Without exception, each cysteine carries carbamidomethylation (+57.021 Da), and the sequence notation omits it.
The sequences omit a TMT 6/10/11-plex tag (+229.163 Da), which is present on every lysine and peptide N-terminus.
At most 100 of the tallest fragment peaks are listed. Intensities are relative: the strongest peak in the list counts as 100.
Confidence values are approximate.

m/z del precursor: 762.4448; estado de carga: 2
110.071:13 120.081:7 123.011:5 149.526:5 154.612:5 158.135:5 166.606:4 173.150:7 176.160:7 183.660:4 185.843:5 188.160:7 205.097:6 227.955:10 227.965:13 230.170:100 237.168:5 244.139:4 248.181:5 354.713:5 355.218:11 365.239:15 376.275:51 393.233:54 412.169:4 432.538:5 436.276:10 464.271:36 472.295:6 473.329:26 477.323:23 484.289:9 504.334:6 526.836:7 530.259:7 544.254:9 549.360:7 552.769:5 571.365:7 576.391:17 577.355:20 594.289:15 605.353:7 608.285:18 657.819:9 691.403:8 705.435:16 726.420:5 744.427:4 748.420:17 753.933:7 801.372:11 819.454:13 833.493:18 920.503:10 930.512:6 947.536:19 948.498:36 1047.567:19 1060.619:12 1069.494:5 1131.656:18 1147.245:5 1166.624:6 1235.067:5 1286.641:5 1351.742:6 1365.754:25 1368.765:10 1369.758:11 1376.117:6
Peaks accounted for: 376.28 y1 +K; 477.32 y2 +T; 576.39 y3 +V; 705.44 y4 +E; 833.49 y6 +GA; 947.54 y7 +N; 1060.62 y8 +L; 1131.66 y9 +A; 393.23 b1 +Y; 464.27 b2 +A; 577.36 b3 +L; 691.40 b4 +N; 748.42 b5 +G; 819.45 b6 +A; 948.50 b7 +E; 1047.57 b8 +V; 930.51 y7-NH3; 365.24 a1; 436.28 a2; 549.36 a3; 920.50 a7; 753.93 precursor-NH3^2; 230.17 whole tag
Top hit: YALNGAEVTK (prob. 0.99)
Modifications: only the fixed ones
Backbone bonds with an ion: 9 of 9
Taxon: Drosophila melanogaster
Residues the ladder does not order: none

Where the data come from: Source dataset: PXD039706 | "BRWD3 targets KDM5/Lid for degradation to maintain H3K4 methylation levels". Taxonomy: Drosophila melanogaster. The sample: material: embryos; time: 18-24 h after egg laying; extract: anti-HA immunoprecipitation; mixed conditions: BRWD3-HA IP and Oregon-R control IP, 3 replicates each. Proteins were digested with trypsin. Fragmentation: HCD; instrument: Orbitrap Fusion.